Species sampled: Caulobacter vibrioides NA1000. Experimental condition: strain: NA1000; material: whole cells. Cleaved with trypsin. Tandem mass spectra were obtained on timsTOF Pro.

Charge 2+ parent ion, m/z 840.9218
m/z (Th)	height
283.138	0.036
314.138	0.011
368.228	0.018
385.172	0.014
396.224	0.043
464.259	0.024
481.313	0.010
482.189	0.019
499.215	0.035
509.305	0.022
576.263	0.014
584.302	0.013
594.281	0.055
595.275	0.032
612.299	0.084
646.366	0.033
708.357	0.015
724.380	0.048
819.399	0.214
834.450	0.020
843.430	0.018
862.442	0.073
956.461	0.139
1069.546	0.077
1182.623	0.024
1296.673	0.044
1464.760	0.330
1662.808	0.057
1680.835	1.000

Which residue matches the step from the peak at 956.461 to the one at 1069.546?
It works out to 113.085, which fits leucine or isoleucine (L/I) (residue mass 113.084).

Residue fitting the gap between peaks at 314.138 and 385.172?
The interval measures 71.034 and matches alanine (A), residue mass 71.037.

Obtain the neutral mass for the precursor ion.
1679.829 Da, from (m/z − 1.00728) × 2.

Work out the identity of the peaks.
internal PAN 283.138
b3 314.138
b4 385.172
internal PANI 396.224
y4 464.259
b5-NH3 482.189
b5 499.215
internal PANIL 509.305
a6 584.302
b6-H2O 594.281
b6-NH3 595.275
b6 612.299
internal PANILH 646.366
b7-NH3 708.357
y13-NH3 2+ 724.380
y7 819.399
a8 834.450
b8 862.442
y8 956.461
y9 1069.546
y10 1182.623
y11 1296.673
y13 1464.760
precursor 1680.835

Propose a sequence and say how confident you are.
SEPANILHPEEFAAR
P(correct): 99%

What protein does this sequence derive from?
Probable cytosol aminopeptidase (pepA, Q9A7M9), residues 183 to 197.

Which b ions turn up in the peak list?
b3, b4, b5, b6 and b8.

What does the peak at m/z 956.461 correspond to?
You are looking at y8 at m/z 956.461, which corresponds to the last 8 residues (HPEEFAAR), charge 1+.